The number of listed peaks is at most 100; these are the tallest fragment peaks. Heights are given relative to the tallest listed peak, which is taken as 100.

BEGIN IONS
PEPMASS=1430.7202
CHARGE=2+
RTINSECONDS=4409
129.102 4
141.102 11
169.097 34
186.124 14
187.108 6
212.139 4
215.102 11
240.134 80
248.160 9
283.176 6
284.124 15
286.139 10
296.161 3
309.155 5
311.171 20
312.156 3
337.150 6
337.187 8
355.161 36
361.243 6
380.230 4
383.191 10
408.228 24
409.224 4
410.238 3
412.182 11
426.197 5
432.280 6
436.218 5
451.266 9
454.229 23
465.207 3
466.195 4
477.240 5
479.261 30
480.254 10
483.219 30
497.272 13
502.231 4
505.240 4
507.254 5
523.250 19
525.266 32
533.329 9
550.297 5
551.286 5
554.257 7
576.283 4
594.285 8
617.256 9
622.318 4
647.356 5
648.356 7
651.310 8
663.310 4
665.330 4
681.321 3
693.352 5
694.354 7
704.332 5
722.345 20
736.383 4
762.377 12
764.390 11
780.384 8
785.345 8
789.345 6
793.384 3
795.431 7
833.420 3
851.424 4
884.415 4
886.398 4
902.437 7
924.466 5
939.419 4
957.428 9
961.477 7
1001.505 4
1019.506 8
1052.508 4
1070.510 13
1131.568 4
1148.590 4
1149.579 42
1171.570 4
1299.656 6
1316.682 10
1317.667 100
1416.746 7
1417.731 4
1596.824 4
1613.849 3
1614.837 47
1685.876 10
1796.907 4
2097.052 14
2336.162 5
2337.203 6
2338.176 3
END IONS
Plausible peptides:
- DVAPAAPAAPADQAPTVPAPQEFN[Deamidated]TAITK (0.99)
Elemental formula: C127H198N32O43; Theoretical neutral mass: 2859.4291 Da; Precursor mass error: -1.1 ppm; Explained intensity: 65%; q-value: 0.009; Order not fixed by the main ion series: D1-V2, P10-Q13, P15-T16, P18-A19, P20-Q21, T28-K29
Peaks accounted for: {"y2 +TK": 248.160, "y3 +I": 361.243, "y4 +A": 432.280, "y5 +T": 533.329, "y6 +N[Deamidated]": 648.356, "y7 +F": 795.431, "y8 +E": 924.466, "y10 +PQ": 1149.579, "y12 +PA": 1317.667, "y13 +V": 1416.746, "y15 +PT": 1614.837, "y16 +A": 1685.876, "y20": 2097.052, "y23 +PAA": 2336.162, "b2 +DV": 215.102, "b3 +A": 286.139, "b4 +P": 383.191, "b5 +A": 454.229, "b6 +A": 525.266, "b7 +P": 622.318, "b8 +A": 693.352, "b9 +A": 764.390, "y1-H2O": 129.102, "y10-H2O": 1131.568, "y12-H2O": 1299.656, "y15-H2O": 1596.824, "y17-NH3": 1796.907, "b5-H2O": 436.218, "b6-H2O": 507.254, "a2": 187.108, "a6": 497.272, "internal APA": 240.134, "internal PAD": 284.124, "internal APAA": 311.171, "internal PQE-H2O": 337.150, "internal PAAP": 337.187, "internal PQE": 355.161, "internal PADQ": 412.182, "internal APQE": 426.197, "internal PAAPAA": 479.261, "internal PADQA": 483.219, "internal PQEF": 502.231, "internal PAPQE": 523.250, "internal PQEFN[Deamidated]": 617.256}

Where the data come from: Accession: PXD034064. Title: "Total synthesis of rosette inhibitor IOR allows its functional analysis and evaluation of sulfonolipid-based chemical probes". Protease for the digest: trypsin.